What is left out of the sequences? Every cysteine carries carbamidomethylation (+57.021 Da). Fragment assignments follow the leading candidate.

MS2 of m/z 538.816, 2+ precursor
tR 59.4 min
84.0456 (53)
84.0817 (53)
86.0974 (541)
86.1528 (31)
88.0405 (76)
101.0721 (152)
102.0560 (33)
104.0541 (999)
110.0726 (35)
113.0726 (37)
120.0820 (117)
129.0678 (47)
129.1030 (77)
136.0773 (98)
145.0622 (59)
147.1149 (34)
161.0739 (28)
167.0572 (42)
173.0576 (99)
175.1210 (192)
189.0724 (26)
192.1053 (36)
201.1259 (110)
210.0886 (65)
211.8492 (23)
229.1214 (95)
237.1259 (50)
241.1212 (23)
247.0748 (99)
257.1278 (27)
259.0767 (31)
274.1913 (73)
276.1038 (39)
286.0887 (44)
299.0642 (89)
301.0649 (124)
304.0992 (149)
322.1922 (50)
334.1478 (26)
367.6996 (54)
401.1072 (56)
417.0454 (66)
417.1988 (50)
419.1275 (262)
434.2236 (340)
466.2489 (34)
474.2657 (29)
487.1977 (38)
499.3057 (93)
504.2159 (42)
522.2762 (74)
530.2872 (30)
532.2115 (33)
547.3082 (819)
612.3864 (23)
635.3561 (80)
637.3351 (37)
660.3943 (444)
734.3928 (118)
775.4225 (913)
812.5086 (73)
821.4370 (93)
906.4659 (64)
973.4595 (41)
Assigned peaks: 175.1210 y(1)+ +R | 499.3057 y(4)+ +PNL | 612.3864 y(5)+ +I | 812.5086 y(7)+ +SL | 237.1259 a(2)+ | 530.2872 parent-NH3++ | 86.0974 immonium L/I | 136.0773 immonium Y
Suggested sequence: YTSLIPNLR
ID confidence: 0.35
Close rivals: nothing close

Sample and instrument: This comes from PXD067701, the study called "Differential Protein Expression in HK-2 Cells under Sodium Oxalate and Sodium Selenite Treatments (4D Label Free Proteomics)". The biological source of the sample is Homo sapiens. Sample details: strain: HK-2; material: cells. Peptides were produced with trypsin as the protease. These are HCD spectra acquired on Q Exactive.